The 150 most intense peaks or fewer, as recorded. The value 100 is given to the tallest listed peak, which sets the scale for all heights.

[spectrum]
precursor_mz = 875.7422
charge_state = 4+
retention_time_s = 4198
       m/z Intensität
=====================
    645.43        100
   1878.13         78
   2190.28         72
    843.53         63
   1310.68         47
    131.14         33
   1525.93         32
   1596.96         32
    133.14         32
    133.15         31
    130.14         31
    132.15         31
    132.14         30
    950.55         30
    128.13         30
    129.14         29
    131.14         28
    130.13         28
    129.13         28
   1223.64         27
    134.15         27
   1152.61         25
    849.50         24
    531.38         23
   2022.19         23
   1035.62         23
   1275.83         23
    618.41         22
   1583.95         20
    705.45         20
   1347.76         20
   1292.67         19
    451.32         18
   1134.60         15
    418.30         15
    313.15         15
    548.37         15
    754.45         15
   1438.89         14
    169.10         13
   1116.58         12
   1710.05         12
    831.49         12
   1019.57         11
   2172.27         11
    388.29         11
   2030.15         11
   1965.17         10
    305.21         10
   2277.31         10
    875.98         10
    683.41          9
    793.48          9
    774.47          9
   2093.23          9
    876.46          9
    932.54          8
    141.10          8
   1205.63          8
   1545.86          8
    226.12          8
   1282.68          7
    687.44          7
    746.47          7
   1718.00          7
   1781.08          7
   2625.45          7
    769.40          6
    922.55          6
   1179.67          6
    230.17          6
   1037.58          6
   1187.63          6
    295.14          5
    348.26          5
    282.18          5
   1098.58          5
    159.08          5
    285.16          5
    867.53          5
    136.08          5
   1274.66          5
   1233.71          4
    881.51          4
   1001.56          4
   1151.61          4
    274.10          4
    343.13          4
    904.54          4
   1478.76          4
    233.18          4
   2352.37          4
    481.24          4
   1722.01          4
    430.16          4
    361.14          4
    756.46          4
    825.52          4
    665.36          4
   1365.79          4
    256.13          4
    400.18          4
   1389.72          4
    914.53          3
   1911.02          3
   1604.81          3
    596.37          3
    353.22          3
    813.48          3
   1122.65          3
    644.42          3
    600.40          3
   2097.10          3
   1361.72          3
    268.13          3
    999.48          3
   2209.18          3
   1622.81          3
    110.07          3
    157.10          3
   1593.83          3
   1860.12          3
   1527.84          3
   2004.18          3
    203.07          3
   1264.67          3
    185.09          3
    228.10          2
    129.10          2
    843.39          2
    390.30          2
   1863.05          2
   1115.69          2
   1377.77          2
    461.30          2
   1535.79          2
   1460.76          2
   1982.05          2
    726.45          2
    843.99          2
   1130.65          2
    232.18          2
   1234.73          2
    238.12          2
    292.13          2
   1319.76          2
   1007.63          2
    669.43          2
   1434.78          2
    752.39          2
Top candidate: (+304.21)-LLSSSGTSDASPAGSPALASYK(+304.21)PTPPK(+304.21), high, 99%
Formula: C137[13C]21H258N32[15N]6O49
Theoretical neutral mass: 3498.9391 Da
Precursor error: +0.2 ppm
Share of listed intensity explained: 81%
Bonds covered: 25 of 26
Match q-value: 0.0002
Organism: Rattus norvegicus
Neutral mass: 3498.940 Da
Residues whose order the peaks leave open: S5-G6
Ions assigned: 451.32 y1, 548.37 y2, 645.43 y3, 746.47 y4, 843.53 y5, 1275.83 y6, 1438.89 y7, 1525.93 y8, 1596.96 y9, 1710.05 y10, 1781.08 y11, 1878.13 y12, 1965.17 y13, 2022.19 y14, 2093.23 y15, 2190.28 y16, 2277.31 y17, 418.30 b1, 531.38 b2, 618.41 b3, 705.45 b4, 849.50 b6, 950.55 b7, 1037.58 b8, 1152.61 b9, 1223.64 b10, 1310.68 b11, 1478.76 b13, 1535.79 b14, 1622.81 b15, 825.52 y5-H2O, 1860.12 y12-H2O, 2004.18 y14-H2O, 2172.27 y16-H2O, 1130.65 y17-NH3++, 600.40 b3-H2O, 687.44 b4-H2O, 774.47 b5-H2O, 831.49 b6-H2O, 932.54 b7-H2O, 1019.57 b8-H2O, 1134.60 b9-H2O, 1205.63 b10-H2O, 1292.67 b11-H2O, 1389.72 b12-H2O, 1460.76 b13-H2O, 1604.81 b15-H2O, 390.30 a1, 922.55 a7, 1282.68 a11, 141.10 int(PA-CO), 157.10 int(SP-CO), 159.08 int(GT), 169.10 int(PA), 185.09 int(SP), 203.07 int(SD), 226.12 int(PAG), 238.12 int(ASP-H2O), 256.13 int(ASP), 274.10 int(SDA), 282.18 int(PAL), 313.15 int(SPAG), 353.22 int(PALA), 361.14 int(GTSD), 481.24 int(PAGSPA), 596.37 int(YK(+304.21)), 683.41 int(SYK(+304.21)), 754.45 int(ASYK(+304.21)), 136.08 imm Y, 305.21 whole tag, 128.13 reporter ion, 129.13 reporter ion, 129.14 reporter ion, 130.13 reporter ion, 130.14 reporter ion, 131.14 reporter ion, 131.14 reporter ion, 132.14 reporter ion, 132.15 reporter ion, 133.14 reporter ion, 133.15 reporter ion, 134.15 reporter ion

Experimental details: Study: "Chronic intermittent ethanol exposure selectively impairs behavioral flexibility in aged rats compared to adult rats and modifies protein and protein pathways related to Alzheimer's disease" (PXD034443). Organism of origin: Rattus norvegicus. Experimental condition: material: hippocampus; time: aged (70 weeks old at start); tmt mix: ethanol gavage and water gavage rats; fraction: 16. Enzyme used for proteolysis: trypsin. The mass spectrometer was Q Exactive HF.